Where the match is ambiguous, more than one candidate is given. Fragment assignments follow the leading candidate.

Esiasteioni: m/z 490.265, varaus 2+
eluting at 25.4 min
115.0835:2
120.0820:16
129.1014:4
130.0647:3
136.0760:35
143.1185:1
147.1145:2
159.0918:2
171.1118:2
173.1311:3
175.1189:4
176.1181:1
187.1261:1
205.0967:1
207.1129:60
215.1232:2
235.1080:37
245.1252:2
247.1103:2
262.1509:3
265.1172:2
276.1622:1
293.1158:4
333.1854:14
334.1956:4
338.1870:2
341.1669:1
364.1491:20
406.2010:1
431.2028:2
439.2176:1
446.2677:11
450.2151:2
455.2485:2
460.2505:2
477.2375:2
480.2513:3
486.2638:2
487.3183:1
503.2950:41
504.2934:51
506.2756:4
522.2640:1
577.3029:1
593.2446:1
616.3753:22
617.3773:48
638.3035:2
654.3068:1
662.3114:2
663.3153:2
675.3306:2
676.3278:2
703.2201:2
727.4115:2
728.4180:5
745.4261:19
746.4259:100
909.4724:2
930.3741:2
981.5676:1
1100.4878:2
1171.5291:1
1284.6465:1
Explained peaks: 207.1129 = a2, 503.2950 = y5, 235.1080 = b2, 136.0760 = immonium Y, 616.3753 = y6, 364.1491 = b3, 745.4261 = y7, 333.1854 = y3, 446.2677 = y4, 175.1189 = y1, 293.1158 = int(YE), 262.1509 = y2, 171.1118 = int(LG), 486.2638 = y5-NH3, 477.2375 = b4, 265.1172 = int(YE-CO), 215.1232 = y4-NH3²⁺, 245.1252 = y2-NH3, 727.4115 = y7-H2O, 143.1185 = int(LG-CO)
Proposed peptide: AYELGLASR
Probability: 99%
Elemental formula: C43H70N12O14
Share of listed intensity explained: 50%
Bond coverage: 7 of 8
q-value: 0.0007
From protein: Malic enzyme (E6C27_scaffold82G003800, A0A5A7VH34)
Species: Cucumis melo

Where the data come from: Sample from Cucumis melo var. momordica. Protease: trypsin. The spectra were recorded on TripleTOF 5600.